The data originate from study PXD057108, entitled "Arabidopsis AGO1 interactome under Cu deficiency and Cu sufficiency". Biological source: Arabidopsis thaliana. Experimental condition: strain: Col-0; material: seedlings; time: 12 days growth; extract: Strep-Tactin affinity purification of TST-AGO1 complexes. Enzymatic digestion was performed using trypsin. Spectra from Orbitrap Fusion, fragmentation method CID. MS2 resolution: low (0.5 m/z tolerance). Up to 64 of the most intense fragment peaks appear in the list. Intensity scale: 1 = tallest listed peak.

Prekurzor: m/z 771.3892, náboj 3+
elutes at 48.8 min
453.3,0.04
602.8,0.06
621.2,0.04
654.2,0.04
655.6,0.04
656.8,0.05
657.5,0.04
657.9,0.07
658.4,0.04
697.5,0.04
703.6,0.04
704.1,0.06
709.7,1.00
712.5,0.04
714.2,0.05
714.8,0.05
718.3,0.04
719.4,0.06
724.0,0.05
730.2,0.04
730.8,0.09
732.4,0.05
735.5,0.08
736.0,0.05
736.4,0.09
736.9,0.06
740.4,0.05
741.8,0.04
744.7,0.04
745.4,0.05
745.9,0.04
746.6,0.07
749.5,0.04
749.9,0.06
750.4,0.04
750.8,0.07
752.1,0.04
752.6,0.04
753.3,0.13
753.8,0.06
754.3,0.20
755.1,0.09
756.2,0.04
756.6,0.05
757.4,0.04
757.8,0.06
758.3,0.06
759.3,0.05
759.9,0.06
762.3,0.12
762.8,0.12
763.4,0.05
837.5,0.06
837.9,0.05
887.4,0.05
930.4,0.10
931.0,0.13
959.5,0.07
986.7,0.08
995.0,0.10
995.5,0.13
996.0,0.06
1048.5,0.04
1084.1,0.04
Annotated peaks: 930.4: y17 2+, 995.5: y18 2+, 709.7: y19 3+, 453.3: b4
Sequences that fit:
1) SVHESVLNIEVFHSNSSDLAK [90%]
Mods: none; Calculated mass: 2311.1444 Da; Precursor error: +0.6 ppm; Explained intensity: 26%; Cleavages seen: 3 of 20; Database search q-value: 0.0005; Neutral mass: 2311.146 Da; Residues the ladder does not order: S1-V2, S5-K21